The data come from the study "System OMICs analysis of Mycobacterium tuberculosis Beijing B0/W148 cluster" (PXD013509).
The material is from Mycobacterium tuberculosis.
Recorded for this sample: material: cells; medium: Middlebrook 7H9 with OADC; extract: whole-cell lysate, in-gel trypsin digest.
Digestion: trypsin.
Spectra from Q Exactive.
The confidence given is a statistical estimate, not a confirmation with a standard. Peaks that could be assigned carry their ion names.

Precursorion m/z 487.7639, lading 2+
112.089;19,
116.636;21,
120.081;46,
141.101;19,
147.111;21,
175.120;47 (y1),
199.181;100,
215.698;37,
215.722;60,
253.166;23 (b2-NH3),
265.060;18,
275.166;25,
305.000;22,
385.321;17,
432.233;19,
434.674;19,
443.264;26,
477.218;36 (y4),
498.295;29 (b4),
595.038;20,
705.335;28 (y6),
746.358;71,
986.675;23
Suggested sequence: LRLDAAC(+57.02)R
ID confidence: 90%
Elemental formula: C39H71N15O12S
Calculated monoisotopic mass: 973.5127 Da
Cleavages seen: 3 of 7
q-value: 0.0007
Organism: Mycobacterium tuberculosis
Order not fixed by the main ion series: L1-R2, L3-D4, A5-C7